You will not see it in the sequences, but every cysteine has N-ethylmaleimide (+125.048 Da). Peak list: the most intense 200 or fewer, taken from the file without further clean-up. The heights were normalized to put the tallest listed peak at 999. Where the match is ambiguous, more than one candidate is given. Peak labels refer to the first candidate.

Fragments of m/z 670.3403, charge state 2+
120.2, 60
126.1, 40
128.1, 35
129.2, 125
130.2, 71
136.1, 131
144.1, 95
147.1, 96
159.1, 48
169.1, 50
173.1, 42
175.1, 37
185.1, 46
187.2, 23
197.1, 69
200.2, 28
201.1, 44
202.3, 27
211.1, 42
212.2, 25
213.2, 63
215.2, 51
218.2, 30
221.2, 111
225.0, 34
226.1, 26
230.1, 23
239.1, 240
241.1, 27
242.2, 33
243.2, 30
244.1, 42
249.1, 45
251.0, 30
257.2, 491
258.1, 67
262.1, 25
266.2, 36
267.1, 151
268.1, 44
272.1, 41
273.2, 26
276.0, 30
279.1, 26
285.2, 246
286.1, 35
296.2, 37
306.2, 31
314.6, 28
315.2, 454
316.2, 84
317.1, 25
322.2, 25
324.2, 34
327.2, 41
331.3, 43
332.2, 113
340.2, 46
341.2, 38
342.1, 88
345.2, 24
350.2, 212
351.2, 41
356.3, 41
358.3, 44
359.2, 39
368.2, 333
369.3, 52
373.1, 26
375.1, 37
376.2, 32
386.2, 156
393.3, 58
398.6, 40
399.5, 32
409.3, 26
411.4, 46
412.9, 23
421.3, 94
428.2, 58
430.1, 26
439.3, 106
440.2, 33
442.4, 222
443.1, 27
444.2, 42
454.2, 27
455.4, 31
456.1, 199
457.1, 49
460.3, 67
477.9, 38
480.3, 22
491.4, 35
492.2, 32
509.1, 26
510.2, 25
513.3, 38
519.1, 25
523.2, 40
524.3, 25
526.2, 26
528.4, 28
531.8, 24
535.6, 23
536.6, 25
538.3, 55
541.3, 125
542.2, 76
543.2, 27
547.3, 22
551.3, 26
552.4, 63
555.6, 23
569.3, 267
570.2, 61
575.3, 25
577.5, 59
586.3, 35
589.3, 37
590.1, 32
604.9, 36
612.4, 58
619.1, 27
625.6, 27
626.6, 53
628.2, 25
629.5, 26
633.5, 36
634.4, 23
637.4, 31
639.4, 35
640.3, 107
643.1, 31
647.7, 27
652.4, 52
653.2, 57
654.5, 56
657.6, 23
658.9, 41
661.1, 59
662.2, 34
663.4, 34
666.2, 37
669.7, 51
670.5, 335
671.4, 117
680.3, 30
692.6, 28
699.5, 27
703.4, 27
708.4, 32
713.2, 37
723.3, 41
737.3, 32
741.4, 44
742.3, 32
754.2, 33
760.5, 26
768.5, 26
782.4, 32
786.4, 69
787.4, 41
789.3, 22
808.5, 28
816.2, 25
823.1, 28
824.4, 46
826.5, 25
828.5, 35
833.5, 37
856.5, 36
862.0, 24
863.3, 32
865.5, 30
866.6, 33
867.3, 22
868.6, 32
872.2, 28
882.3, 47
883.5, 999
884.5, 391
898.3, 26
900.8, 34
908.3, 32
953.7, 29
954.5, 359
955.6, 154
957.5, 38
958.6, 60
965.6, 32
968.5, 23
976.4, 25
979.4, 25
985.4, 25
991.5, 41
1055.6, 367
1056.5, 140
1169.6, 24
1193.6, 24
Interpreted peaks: y1 (147.1), y2 (218.2), y3 (315.2), y7 (786.4), y8 (883.5), y8^2 (442.4), y9 (954.5), y10 (1055.6), b2 (285.2), b3 (386.2), b11 (1193.6), y1-H2O (129.2), y8-H2O (865.5), b2-H2O (267.1), b3-H2O (368.2), b4-H2O (439.3), a1 (144.1), a2 (257.2), b3-H2O+i (369.3), b4-H2O+i (440.2), y7+i (787.4), y8+i (884.5), y9+i (955.6), y10+i (1056.5)
What it could be: {"[+42.0106]-ELTAPDENIPAK": "60%"}

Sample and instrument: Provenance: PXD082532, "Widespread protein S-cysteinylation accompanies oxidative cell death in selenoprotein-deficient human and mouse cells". The study covers Homo sapiens and Mus musculus. Conditions of this sample: extract: in-gel tryptic digest. Protease used: trypsin. The instrument in this experiment was Orbitrap Fusion Lumos; ions were fragmented by HCD. Fragments were measured at unit resolution, so match them within 0.5 m/z.